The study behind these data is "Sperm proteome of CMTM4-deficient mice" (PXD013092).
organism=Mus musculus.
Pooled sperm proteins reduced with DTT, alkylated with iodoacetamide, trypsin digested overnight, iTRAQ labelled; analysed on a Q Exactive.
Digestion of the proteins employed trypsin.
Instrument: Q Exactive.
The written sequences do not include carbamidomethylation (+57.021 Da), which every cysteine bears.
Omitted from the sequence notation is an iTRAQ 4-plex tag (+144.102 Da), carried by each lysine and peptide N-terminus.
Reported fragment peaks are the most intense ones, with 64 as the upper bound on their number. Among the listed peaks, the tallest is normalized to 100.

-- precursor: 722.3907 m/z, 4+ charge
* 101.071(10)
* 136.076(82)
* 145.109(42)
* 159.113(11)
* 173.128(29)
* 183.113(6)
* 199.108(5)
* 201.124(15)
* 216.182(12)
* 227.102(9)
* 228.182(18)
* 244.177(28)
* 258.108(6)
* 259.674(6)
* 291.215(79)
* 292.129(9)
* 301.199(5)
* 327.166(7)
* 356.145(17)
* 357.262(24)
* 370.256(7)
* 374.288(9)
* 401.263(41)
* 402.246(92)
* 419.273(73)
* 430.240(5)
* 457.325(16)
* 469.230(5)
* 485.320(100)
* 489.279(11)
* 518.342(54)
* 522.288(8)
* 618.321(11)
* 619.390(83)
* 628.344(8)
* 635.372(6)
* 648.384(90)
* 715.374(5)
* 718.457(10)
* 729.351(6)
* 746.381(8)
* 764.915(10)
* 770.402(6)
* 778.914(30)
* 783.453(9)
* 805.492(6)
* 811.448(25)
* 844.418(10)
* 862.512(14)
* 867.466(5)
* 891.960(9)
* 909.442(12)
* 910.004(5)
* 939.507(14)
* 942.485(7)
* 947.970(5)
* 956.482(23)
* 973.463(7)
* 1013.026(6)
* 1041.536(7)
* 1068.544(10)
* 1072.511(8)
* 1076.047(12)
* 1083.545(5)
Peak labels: 291.215 y1; 419.273 y2; 518.342 y3; 259.674 y3++; 619.390 y4; 718.457 y5; 805.492 y6; 862.512 y7; 910.004 y14++; 244.177 b1; 357.262 b2; 485.320 b3; 648.384 b4; 811.448 b5; 939.507 b6; 1068.544 b7; 778.914 b10++; 891.960 b12++; 956.482 b13++; 1013.026 b14++; 1041.536 b15++; 401.263 y2-H2O; 402.246 y2-NH3; 770.402 b10-NH3++; 947.970 b13-NH3++; 1076.047 b16-H2O++; 216.182 a1; 457.325 a3; 783.453 a5; 173.128 internal-VT-CO; 183.113 internal-VT-H2O; 199.108 internal-PE-CO; 201.124 internal-VT; 227.102 internal-PE; 258.108 internal-QE; 292.129 internal-QY; 356.145 internal-PEE; 370.256 internal-KP; 469.230 internal-PEEL; 489.279 internal-SEK; 618.321 internal-ESEK; 628.344 internal-EKPE; 101.071 imm. Q; 136.076 imm. Y; 145.109 cleaved tag
Peptide: VLQYYQESEKPEELGSVTVQK [0.99]
Matched intensity: 88%
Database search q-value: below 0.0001
Protein match: Mitochondrial carrier homolog 2 (Mtch2, Q791V5)
Organism: Mus musculus
Residues whose order the peaks leave open: S8-K10, P11-E12